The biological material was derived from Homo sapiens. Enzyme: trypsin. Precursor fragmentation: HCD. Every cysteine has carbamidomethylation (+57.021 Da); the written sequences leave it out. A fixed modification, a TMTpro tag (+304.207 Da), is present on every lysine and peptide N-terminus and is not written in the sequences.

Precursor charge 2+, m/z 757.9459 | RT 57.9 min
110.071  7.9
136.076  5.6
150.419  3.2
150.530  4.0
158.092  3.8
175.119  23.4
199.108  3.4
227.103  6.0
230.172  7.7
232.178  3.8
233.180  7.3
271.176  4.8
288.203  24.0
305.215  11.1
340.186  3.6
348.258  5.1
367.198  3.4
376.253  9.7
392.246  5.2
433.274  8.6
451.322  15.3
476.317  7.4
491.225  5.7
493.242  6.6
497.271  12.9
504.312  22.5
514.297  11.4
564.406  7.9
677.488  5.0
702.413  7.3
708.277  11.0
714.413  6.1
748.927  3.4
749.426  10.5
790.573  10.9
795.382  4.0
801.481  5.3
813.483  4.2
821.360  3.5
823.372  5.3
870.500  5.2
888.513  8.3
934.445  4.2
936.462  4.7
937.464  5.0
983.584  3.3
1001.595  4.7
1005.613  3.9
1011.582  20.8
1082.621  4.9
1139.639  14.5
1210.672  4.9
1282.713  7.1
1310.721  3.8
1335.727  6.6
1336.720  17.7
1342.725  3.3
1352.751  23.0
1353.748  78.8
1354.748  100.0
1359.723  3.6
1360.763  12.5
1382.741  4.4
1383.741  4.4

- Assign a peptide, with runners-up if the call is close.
  AGAPTVSLPELR (high)

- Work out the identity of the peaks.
  288.203: y2
175.119: y1
504.312: b3
1011.582: y9
1139.639: y11
497.271: y4-17
514.297: y4
305.215: cleaved tag
749.426: precursor-17^2
376.253: b1
433.274: b2
888.513: b7
476.317: a3
702.413: b5
714.413: y6
801.481: b6
870.500: b7-18
348.258: a1
1082.621: y10
271.176: y2-17
1001.595: b8
813.483: y7
158.092: y1-17
340.186: internal LPE
983.584: b8-18